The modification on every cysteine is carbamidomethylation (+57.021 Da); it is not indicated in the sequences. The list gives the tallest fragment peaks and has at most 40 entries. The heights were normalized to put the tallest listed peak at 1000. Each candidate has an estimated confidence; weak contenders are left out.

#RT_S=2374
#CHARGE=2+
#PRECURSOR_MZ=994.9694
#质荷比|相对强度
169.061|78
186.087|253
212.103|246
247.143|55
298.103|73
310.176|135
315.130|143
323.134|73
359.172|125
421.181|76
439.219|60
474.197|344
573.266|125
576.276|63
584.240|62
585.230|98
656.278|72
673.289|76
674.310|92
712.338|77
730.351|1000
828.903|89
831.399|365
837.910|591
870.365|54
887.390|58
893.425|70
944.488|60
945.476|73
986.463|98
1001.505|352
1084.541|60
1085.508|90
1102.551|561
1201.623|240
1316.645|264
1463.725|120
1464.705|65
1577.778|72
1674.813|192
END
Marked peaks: 169.06 = b2-NH3; 186.09 = b2; 212.10 = internal-PN; 298.10 = b3-NH3; 310.18 = y2; 315.13 = b3; 359.17 = internal-PNF; 421.18 = internal-PGHE; 439.22 = y3; 474.20 = internal-PNFD; 573.27 = internal-PNFDV; 576.28 = y4; 673.29 = b6; 674.31 = internal-PNFDVT; 712.34 = y6-H2O; 730.35 = y6; 828.90 = y15-H2O^2; 831.40 = y7; 837.91 = y15^2; 870.37 = b8-NH3; 887.39 = b8; 893.43 = y16-H2O^2; 944.49 = y8; 986.46 = prec-NH3^2; 1001.51 = y9; 1084.54 = y10-H2O; 1102.55 = y10; 1201.62 = y11; 1316.65 = y12; 1463.73 = y13; 1674.81 = y15
Proposed sequence: ANEPNFDVTGLTPGHEYK 0.99
Monoisotopic mass: 1987.9276 Da
Precursor error: -1.7 ppm
Bonds covered: 13 of 17
Species: Psylliodes chrysocephalus

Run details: The sample was sourced from Psylliodes chrysocephalus. Sample details: material: whole body, adult females (pool of 4). Digest: trypsin. Spectra were acquired by HCD fragmentation; the instrument was Q Exactive.